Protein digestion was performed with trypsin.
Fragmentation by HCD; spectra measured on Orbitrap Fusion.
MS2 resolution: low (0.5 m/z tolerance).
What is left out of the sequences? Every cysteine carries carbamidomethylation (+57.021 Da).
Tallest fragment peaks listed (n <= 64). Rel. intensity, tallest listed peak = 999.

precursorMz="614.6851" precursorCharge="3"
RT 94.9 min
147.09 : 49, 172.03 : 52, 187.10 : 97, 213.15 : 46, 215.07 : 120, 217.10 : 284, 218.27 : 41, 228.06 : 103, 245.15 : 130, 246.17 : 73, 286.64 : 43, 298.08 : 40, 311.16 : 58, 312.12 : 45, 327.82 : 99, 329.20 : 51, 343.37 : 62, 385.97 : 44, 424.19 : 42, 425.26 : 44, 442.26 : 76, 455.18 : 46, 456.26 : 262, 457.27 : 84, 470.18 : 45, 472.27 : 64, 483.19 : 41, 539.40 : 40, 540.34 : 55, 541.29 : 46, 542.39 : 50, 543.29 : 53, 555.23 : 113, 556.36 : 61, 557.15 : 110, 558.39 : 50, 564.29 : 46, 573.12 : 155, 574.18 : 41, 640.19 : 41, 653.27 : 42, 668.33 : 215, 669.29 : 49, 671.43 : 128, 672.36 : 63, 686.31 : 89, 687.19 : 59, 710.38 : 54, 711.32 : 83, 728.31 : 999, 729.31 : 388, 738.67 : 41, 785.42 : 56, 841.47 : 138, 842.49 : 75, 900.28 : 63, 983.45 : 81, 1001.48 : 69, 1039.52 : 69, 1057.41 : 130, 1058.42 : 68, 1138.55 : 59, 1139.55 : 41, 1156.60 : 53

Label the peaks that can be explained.
728.31 [y7] | 729.31 [y7 iso1] | 217.10 [a2] | 456.26 [y4] | 668.33 [b6-H2O] | 573.12 [b5] | 841.47 [y8] | 245.15 [b2] | 1057.41 [y10] | 671.43 [y6] | 555.23 [b5-H2O] | 557.15 [y5] | 228.06 [y2-H2O or b2-NH3] | 686.31 [b6] | 457.27 [y4 iso1] | 711.32 [y7-NH3] | 983.45 [b9-H2O] | 842.49 [y8 iso1] | 1001.48 [b9] | 1058.42 [y10 iso1] | 472.27 [b4] | 672.36 [y6 iso1] | 785.42 [b7] | 540.34 [y5-NH3] | 710.38 [y7-H2O] | 1156.60 [y11] | 147.09 [y1] | 455.18 [b4-NH3] | 653.27 [y6-H2O] | 574.18 [b5 iso1] | 539.40 [y5-H2O]

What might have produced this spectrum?
1) MIVQTIVDTIGNTPIVK (prob. 99%)

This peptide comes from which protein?
Cysteine synthase (cysK, D6GPW2), residues 1 to 17.

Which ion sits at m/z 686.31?
The peak at m/z 686.31 comes from b6, that is, the first 6 residues (MIVQTI), charge 1+.

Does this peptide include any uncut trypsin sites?
Count: 0.

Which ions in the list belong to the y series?
y1, y4, y5, y6, y7, y8, y10 and y11.